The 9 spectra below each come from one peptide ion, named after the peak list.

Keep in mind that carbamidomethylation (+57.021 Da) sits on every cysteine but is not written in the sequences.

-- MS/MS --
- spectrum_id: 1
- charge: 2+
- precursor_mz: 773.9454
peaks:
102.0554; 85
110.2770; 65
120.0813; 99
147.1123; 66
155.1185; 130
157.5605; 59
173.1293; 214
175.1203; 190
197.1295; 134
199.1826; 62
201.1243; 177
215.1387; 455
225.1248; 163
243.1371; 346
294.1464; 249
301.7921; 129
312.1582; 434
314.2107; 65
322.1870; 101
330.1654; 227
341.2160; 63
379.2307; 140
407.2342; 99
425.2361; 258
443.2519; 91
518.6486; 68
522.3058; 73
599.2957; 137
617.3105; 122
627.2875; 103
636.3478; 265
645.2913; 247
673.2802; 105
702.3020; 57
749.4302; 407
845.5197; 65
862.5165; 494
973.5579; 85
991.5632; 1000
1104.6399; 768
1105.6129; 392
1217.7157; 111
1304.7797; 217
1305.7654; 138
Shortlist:
#1 ELSILELLNTVFR - 99%
Mods: none; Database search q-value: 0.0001; Measured neutral mass: 1545.876 Da
Peak labels:
- y8, 991.5632
- y9, 1104.6399
- y7, 862.5165
- a2, 215.1387
- b3-H2O, 312.1582
- y6, 749.4302
- b2, 243.1371
- y5, 636.3478
- b4-H2O, 425.2361
- b3, 330.1654
- y11, 1304.7797
- internal-LS-CO, 173.1293
- y1, 175.1203
- internal-LS, 201.1243
- b2-H2O, 225.1248
- y10, 1217.7157
- y2, 322.1870
- immonium F, 120.0813
- b4, 443.2519
- y8-H2O, 973.5579
- a1, 102.0554
- y4, 522.3058
- internal-LSI, 314.2107

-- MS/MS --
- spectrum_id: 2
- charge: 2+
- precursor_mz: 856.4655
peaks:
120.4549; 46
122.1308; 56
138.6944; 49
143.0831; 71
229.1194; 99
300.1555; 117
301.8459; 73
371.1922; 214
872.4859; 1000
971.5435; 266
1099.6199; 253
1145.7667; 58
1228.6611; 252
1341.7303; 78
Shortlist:
#1 AALDLEQVPSELAVTR - 90%
Mods: none; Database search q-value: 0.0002; Measured neutral mass: 1710.916 Da
Peak labels:
- y8, 872.4859
- y9, 971.5435
- y10, 1099.6199
- y11, 1228.6611
- b4, 371.1922
- internal-ALD, 300.1555
- internal-LD, 229.1194
- y12, 1341.7303
- b2, 143.0831

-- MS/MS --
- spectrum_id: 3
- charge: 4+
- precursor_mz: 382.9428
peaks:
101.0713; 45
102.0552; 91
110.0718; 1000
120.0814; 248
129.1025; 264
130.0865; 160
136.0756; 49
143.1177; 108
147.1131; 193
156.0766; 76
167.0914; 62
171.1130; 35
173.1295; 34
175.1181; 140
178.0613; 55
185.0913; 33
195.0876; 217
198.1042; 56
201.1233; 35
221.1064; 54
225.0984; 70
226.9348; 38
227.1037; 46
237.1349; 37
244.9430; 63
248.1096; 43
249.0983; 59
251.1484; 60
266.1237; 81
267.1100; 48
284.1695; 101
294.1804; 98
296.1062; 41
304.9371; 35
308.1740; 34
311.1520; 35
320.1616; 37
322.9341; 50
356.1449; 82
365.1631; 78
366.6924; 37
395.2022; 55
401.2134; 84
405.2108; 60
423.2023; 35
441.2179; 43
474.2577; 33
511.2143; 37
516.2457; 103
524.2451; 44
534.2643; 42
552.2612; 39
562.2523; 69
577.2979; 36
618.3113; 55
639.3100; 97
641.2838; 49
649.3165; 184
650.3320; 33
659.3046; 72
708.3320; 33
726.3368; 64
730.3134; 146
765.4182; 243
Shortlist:
#1 AGHLTSVHSPEEHK - 90%
Mods: none; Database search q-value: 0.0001; Measured neutral mass: 1527.742 Da
Peak labels:
- immonium H, 110.0718
- y1-H2O, 129.1025
- y1, 147.1131
- y1-NH3, 130.0865
- y9-H2O 2+, 516.2457
- y2, 284.1695
- y5, 639.3100
- immonium E, 102.0552
- internal-PEE, 356.1449
- b3, 266.1237
- y6, 726.3368
- y3-H2O 2+, 198.1042
- y3-H2O, 395.2022
- a2, 101.0713
- y4-H2O, 524.2451
- b3-H2O, 248.1096
- y5 2+, 320.1616
- y7-H2O 2+, 423.2023
- y5-H2O 2+, 311.1520
- y6-H2O, 708.3320

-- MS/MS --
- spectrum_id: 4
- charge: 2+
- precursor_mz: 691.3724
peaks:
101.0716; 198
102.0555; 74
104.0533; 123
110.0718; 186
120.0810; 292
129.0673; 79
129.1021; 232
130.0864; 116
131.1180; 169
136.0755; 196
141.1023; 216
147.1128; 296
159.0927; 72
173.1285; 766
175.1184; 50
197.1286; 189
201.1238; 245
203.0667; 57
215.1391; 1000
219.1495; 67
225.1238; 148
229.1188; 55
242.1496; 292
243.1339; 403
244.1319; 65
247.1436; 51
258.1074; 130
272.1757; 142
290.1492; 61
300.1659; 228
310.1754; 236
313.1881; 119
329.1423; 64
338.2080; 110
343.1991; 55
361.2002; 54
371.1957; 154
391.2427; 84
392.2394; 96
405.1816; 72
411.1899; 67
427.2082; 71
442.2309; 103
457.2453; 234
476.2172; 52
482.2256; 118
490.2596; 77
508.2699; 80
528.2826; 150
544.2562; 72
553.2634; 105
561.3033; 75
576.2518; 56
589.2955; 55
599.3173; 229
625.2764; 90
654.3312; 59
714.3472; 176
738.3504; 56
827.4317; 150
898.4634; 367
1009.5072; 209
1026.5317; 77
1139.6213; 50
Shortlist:
#1 EILQALDAAFYK - 99%
Mods: none; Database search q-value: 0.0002; Measured neutral mass: 1380.730 Da
Peak labels:
- a2, 215.1391
- b2, 243.1339
- y8, 898.4634
- y1, 147.1128
- internal-LQ, 242.1496
- immonium F, 120.0810
- internal-LD-CO, 201.1238
- y2, 310.1754
- y3, 457.2453
- y1-H2O, 129.1021
- y5, 599.3173
- y9-NH3, 1009.5072
- immonium Q, 101.0716
- immonium Y, 136.0755
- y6, 714.3472
- internal-ALDA, 371.1957
- y4, 528.2826
- y7, 827.4317
- b2-H2O, 225.1238
- internal-DAA, 258.1074
- internal-LQA, 313.1881
- y1-NH3, 130.0864
- b3-H2O, 338.2080
- y9, 1026.5317
- y10-H2O 2+, 561.3033
- a1, 102.0555
- internal-AAF, 290.1492
- internal-LD, 229.1188
- y10, 1139.6213

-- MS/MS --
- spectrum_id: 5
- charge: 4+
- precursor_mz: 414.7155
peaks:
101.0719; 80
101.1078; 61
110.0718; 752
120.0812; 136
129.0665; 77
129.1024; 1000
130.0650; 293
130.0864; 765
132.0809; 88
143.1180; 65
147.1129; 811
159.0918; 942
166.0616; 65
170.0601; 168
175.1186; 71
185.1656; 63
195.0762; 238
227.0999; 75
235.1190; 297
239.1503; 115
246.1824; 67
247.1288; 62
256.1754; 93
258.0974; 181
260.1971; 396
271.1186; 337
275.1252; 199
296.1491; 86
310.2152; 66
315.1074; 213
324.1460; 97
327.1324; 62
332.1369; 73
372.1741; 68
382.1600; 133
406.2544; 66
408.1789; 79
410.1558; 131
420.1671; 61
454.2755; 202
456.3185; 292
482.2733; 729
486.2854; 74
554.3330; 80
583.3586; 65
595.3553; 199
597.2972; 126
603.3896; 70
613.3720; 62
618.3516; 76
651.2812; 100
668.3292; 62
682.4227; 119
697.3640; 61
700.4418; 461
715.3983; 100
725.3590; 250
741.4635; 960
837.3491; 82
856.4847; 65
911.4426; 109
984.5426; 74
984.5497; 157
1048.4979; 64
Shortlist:
#1 NPHHWGADVRPEIK - 90%
Mods: none; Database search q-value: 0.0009; Measured neutral mass: 1654.833 Da
Peak labels:
- y1-H2O, 129.1024
- y6, 741.4635
- immonium W, 159.0918
- y1, 147.1129
- y1-NH3, 130.0864
- immonium H, 110.0718
- internal-VRPE, 482.2733
- y2, 260.1971
- b2-NH3, 195.0762
- y9, 984.5497
- b3-NH3, 332.1369
- y7, 856.4847
- immonium K, 101.1078

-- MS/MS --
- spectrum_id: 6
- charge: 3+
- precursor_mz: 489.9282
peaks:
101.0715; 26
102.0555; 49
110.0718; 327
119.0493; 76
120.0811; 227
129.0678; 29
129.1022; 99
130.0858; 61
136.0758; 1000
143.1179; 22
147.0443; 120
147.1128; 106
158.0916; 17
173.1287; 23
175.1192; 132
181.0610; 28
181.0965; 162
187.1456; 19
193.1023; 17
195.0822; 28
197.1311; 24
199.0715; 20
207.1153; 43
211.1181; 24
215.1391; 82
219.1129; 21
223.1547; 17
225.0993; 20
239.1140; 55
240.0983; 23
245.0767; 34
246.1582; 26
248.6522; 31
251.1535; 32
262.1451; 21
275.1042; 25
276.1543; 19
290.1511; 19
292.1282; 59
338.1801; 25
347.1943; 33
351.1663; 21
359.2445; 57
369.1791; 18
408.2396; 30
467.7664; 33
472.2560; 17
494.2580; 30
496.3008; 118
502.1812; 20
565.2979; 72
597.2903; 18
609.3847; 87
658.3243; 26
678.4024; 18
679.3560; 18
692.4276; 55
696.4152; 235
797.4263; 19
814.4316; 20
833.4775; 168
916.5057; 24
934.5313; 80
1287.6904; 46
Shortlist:
#1 YQEITHSIHLAR - 99%
Mods: none; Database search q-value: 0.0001; Measured neutral mass: 1466.763 Da
Peak labels:
- immonium Y, 136.0758
- immonium H, 110.0718
- y6, 696.4152
- y7, 833.4775
- y1, 175.1192
- y4, 496.3008
- y5, 609.3847
- internal-IT, 215.1391
- y8, 934.5313
- b2, 292.1282
- y3, 359.2445
- internal-TH, 239.1140
- immonium E, 102.0555
- y11-NH3, 1287.6904
- y8 2+, 467.7664
- internal-IH, 251.1535
- y4 2+, 248.6522
- y7-H2O 2+, 408.2396
- y2, 246.1582
- immonium Q, 101.0715
- b2-NH3, 275.1042
- internal-IT-H2O, 197.1311
- y8-H2O, 916.5057
- internal-TH-CO, 211.1181
- internal-HS, 225.0993
- internal-IT-CO, 187.1456
- y6-H2O, 678.4024
- internal-IH-CO, 223.1547
- y1-NH3, 158.0916

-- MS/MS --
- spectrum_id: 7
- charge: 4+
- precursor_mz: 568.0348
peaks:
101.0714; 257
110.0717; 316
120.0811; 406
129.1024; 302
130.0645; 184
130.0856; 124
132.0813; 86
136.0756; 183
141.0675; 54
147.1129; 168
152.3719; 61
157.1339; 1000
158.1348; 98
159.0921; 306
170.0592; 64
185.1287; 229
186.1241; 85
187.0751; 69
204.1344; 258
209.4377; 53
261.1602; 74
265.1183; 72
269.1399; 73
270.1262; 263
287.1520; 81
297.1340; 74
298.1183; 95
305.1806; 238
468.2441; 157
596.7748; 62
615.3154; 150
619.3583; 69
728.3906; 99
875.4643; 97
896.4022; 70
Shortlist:
#1 AIQWGEDGRPFHFLFYTGK - 90%
Mods: none; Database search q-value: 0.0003; Measured neutral mass: 2268.110 Da
Peak labels:
- a2, 157.1339
- immonium F, 120.0811
- immonium H, 110.0717
- immonium W, 159.0921
- y1-H2O, 129.1024
- y2, 204.1344
- immonium Q, 101.0714
- y3, 305.1806
- b2, 185.1287
- immonium Y, 136.0756
- y1, 147.1129
- y4, 468.2441
- y5, 615.3154
- y1-NH3, 130.0856
- y6, 728.3906
- y7, 875.4643
- y2-H2O, 186.1241
- internal-FL, 261.1602
- internal-YT, 265.1183

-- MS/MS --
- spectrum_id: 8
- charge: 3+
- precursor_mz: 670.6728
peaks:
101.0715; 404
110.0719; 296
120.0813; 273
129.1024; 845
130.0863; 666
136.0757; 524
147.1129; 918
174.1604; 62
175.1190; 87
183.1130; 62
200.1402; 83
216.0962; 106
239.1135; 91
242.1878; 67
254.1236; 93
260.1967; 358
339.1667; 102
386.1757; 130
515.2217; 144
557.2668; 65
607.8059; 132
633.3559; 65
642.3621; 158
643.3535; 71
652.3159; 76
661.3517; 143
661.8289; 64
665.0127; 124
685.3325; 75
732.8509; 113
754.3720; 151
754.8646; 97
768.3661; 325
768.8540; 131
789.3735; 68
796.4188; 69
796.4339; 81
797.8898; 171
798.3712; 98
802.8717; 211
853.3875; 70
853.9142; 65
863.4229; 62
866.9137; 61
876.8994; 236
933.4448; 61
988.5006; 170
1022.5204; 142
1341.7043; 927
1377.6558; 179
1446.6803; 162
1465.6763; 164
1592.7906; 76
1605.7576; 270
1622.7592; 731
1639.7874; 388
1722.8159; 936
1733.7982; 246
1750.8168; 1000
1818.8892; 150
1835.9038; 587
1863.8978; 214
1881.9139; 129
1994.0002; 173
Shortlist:
#1 NRDELGFRPEYSASQLK - 99%
Mods: none; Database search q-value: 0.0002; Measured neutral mass: 2008.997 Da
Peak labels:
- b15, 1750.8168
- y15-NH3, 1722.8159
- y1, 147.1129
- y1-H2O, 129.1024
- b14, 1622.7592
- y1-NH3, 130.0863
- a16, 1835.9038
- immonium Y, 136.0757
- immonium Q, 101.0715
- y2, 260.1967
- b13 2+, 768.3661
- immonium F, 120.0813
- b15-NH3, 1733.7982
- b16, 1863.8978
- b14-H2O 2+, 802.8717
- b11, 1377.6558
- b8, 988.5006
- b12-H2O, 1446.6803
- b4, 515.2217
- y9, 1022.5204
- b10 2+, 607.8059
- b3, 386.1757
- b12 2+, 732.8509
- internal-SQ, 216.0962
- b2-NH3, 254.1236
- b6, 685.3325
- y7, 796.4188
- y2-H2O, 242.1878
- y6, 633.3559
- b15-H2O 2+, 866.9137

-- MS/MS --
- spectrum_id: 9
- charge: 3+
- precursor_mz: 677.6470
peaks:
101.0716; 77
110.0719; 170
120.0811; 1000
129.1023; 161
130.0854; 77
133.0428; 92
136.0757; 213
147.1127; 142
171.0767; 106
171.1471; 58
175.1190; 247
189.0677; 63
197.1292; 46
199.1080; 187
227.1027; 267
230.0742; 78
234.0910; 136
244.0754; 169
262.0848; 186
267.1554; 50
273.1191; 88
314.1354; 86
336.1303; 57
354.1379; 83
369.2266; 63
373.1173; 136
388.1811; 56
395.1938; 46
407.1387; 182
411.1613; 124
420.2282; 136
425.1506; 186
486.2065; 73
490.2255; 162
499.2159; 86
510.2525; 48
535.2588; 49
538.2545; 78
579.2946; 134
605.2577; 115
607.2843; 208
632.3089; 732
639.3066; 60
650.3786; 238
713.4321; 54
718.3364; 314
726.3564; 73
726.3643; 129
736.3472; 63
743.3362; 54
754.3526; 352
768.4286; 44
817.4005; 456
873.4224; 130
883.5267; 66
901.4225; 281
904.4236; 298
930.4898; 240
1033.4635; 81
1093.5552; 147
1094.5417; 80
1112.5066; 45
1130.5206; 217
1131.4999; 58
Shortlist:
#1 SEHGPVFFPESGQPDCLK - 99%
Mods: only the fixed ones; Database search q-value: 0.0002; Measured neutral mass: 2029.919 Da
Peak labels:
- immonium F, 120.0811
- y5, 632.3089
- y7, 817.4005
- b7, 754.3526
- y8, 904.4236
- b8, 901.4225
- internal-PE, 227.1027
- y10, 1130.5206
- b6, 607.2843
- internal-PE-CO, 199.1080
- immonium H, 110.0719
- y1-H2O, 129.1023
- y1, 147.1127
- y3, 420.2282
- internal-PDC, 373.1173
- a8, 873.4224
- b4, 411.1613
- immonium C(cam), 133.0428
- internal-SGQ, 273.1191
- internal-PES, 314.1354
- internal-PESGQ, 499.2159
- b3, 354.1379
- y9, 1033.4635
- immonium Q, 101.0716
- y1-NH3, 130.0854
- a7, 726.3564
- internal-PDCL, 486.2065
- b7-H2O, 736.3472
- y11 2+, 639.3066
- b3-H2O, 336.1303
- y6-NH3, 743.3362
- y4, 535.2588
- internal-PV, 197.1292
- y10-H2O, 1112.5066

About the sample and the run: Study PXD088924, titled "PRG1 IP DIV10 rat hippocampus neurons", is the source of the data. Species of origin: Rattus norvegicus. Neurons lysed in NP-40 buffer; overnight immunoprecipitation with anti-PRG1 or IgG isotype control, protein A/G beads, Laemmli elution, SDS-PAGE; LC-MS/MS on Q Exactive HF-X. The protein sample was treated with trypsin for digestion. Recorded on Q Exactive HF-X. Fragments with a clear isotope pattern were recalculated as singly charged ions.